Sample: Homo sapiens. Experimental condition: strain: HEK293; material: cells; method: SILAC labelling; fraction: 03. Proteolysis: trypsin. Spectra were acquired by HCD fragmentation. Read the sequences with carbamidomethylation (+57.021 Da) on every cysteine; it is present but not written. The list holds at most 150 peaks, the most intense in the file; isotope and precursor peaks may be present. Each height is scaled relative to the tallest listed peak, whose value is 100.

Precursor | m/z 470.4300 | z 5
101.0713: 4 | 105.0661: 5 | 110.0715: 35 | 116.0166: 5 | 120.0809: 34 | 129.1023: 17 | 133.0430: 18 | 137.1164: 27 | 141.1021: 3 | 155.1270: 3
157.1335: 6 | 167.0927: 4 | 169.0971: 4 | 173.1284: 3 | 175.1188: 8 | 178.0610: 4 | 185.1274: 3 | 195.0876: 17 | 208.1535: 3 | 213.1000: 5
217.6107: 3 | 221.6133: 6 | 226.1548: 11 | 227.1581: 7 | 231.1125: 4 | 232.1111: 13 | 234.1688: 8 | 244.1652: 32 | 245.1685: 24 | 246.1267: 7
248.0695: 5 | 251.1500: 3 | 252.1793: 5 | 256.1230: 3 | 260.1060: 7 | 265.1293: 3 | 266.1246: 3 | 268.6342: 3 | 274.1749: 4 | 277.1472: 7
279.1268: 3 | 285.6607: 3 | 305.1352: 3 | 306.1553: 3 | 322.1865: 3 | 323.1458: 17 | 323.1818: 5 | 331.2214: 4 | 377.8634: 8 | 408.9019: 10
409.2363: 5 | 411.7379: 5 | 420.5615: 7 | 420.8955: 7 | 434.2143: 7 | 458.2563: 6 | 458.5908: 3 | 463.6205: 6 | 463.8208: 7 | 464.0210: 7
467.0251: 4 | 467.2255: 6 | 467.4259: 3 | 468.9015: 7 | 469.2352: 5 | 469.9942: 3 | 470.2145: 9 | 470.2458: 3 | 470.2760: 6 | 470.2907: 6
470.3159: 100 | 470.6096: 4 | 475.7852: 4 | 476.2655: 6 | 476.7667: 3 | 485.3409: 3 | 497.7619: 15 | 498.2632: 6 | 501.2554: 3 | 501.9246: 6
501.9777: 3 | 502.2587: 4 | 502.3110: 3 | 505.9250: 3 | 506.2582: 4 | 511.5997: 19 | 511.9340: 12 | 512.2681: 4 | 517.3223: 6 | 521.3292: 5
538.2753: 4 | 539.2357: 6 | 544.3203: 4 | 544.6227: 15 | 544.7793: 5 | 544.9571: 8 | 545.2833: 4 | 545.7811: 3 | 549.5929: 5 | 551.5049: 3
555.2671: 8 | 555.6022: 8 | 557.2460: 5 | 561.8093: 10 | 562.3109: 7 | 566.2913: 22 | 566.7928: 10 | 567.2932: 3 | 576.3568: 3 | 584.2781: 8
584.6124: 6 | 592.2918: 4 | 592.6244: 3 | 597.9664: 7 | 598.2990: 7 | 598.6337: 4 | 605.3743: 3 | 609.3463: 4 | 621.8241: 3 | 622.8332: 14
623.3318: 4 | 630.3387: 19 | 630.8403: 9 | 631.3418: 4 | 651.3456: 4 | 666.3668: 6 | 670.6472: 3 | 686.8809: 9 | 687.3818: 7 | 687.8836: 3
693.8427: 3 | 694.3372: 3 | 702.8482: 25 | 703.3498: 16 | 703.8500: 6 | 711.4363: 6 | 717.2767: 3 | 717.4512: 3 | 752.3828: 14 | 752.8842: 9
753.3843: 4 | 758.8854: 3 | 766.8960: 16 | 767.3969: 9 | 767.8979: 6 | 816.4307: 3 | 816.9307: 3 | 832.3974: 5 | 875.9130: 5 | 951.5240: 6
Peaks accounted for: 666.37: y5, 475.79: y7++ +RK, 561.81: y9++ +GD, 630.34: y10++ +H, 420.56: y10+++, 686.88: y11++ +L, 458.26: y11+++, 766.90: y12++ +C, 511.60: y12+++, 816.43: y13++ +V, 544.62: y13+++, 597.97: y14+++ +C, 195.09: b2 +GH, 323.15: b3 +Q, 557.25: b5 +FS, 279.13: b5++, 717.28: b6 +C, 129.10: y1-H2O, 621.82: y10-NH3++, 305.14: b3-H2O, 539.24: b5-H2O, 167.09: a2, 467.03: precursor-NH3^5, 101.07: immonium Q, 110.07: immonium H, 120.08: immonium F, 133.04: immonium C(cam), 420.90: y10+++ M+1, 458.59: y11+++ M+1, 467.23: precursor-NH3^5 M+1, 467.43: precursor-NH3^5 M+2, 511.93: y12+++ M+1, 512.27: y12+++ M+2, 544.96: y13+++ M+1, 562.31: y9++ M+1, 598.30: y14+++ M+1, 598.63: y14+++ M+2, 630.84: y10++ M+1, 631.34: y10++ M+2, 687.38: y11++ M+1, 687.88: y11++ M+2, 767.40: y12++ M+1, 767.90: y12++ M+2, 816.93: y13++ M+1
Sequence: GHQFSCVCLHGDRKPHERK
Posterior probability: 45%
Not ruled out: KGHQFSCVCLHGDRKPHER, probability 45%
Measured neutral mass: 2347.114 Da